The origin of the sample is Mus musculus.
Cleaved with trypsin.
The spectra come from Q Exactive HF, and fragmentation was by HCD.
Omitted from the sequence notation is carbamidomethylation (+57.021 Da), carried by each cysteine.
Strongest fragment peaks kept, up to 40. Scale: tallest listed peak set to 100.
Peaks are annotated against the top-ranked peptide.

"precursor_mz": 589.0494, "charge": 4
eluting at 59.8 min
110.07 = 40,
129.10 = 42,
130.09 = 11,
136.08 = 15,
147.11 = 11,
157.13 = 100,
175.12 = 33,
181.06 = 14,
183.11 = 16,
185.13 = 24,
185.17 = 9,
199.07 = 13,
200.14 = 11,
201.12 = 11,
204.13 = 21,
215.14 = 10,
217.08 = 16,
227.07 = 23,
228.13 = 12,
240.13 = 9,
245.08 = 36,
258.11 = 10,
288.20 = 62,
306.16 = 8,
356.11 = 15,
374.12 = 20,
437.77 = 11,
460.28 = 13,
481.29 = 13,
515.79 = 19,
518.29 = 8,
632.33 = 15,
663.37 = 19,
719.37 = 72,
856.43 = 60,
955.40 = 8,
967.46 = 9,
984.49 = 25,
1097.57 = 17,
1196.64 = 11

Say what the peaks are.
| m/z | ion |
|---|---|
| 175.12 | y1 +R |
| 288.20 | y2 +L |
| 518.29 | y4 +TE |
| 632.33 | y5 +N |
| 719.37 | y6 +S |
| 856.43 | y7 +H |
| 984.49 | y8 +Q |
| 1097.57 | y9 +L |
| 1196.64 | y10 +V |
| 185.13 | b2 +AL |
| 967.46 | y8-NH3 |
| 157.13 | a2 |
| 200.14 | VQ-CO internal |
| 217.08 | ED-CO internal |
| 227.07 | ED-H2O internal |
| 228.13 | VQ internal |
| 245.08 | ED internal |
| 258.11 | QE internal |
| 356.11 | EDE-H2O internal |
| 374.12 | EDE internal |
| 110.07 | imm. H |

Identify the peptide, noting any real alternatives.
  ALEDEVQEKDVLQHSNTELR: 99%

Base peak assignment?
The signal at m/z 157.13 is annotated a2: the first 2 residues (AL), charge 1+, minus CO.

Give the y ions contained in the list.
y1, y2, y4, y5, y6, y7, y8, y9 and y10.

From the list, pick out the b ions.
b2.